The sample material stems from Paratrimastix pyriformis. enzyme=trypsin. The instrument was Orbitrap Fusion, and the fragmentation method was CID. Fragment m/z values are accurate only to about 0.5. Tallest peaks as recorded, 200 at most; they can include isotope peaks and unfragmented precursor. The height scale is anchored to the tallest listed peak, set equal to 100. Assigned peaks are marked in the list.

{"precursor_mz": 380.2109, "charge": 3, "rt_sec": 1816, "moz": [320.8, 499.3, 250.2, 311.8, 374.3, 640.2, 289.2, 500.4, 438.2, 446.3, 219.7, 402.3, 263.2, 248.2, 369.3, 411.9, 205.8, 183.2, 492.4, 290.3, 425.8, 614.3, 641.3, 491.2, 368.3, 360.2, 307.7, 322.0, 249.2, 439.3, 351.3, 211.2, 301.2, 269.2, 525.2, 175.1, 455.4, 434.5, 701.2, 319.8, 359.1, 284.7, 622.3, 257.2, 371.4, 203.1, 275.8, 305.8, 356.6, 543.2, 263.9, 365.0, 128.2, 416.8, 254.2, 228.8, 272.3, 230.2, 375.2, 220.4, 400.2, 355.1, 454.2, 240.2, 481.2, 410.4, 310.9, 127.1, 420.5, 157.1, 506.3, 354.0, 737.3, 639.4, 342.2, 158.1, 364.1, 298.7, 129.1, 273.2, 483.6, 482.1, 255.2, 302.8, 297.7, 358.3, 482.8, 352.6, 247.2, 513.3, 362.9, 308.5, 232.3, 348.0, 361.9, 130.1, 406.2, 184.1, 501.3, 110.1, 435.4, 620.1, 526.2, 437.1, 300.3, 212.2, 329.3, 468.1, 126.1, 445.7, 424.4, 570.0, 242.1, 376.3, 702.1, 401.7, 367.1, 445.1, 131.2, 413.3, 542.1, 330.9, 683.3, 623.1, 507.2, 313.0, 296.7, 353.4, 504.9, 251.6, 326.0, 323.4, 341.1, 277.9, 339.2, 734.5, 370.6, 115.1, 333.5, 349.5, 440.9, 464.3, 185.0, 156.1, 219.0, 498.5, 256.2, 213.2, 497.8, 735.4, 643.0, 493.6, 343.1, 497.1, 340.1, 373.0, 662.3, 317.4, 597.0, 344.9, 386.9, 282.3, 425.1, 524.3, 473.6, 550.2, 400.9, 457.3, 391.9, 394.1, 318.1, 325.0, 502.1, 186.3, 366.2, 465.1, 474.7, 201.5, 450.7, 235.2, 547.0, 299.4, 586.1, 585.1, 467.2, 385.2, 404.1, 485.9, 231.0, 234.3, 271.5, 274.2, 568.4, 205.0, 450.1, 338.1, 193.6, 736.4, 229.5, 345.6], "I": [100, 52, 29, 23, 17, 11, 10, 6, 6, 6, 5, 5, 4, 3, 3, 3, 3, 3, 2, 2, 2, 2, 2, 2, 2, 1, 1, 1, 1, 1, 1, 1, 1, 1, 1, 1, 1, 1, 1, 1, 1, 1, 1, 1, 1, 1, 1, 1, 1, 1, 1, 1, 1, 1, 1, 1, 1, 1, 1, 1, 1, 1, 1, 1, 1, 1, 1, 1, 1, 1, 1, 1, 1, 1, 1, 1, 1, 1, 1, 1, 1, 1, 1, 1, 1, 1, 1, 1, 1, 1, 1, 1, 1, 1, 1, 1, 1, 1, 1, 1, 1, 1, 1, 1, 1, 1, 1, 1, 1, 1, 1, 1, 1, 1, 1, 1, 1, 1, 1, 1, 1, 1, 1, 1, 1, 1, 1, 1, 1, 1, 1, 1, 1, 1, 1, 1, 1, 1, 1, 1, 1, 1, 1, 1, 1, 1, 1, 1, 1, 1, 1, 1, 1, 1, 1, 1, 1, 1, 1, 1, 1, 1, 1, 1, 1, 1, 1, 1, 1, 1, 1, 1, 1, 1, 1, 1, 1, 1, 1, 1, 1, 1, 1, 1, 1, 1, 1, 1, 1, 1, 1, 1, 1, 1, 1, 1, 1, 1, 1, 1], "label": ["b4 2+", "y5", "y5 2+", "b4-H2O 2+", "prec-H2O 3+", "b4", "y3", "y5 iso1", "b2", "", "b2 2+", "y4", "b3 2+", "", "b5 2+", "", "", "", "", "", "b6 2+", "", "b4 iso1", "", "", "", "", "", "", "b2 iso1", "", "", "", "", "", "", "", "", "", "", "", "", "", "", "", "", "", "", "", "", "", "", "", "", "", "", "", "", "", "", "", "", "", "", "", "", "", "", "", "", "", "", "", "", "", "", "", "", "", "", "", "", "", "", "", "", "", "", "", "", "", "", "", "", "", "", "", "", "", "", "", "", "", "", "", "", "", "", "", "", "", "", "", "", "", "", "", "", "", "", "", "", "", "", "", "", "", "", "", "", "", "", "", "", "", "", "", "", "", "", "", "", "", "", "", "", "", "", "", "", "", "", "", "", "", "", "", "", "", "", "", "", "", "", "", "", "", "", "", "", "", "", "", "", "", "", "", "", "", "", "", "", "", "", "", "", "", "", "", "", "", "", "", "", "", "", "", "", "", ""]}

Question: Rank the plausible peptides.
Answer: [+229.1629]-AHSDPIGGR
ID confidence: firm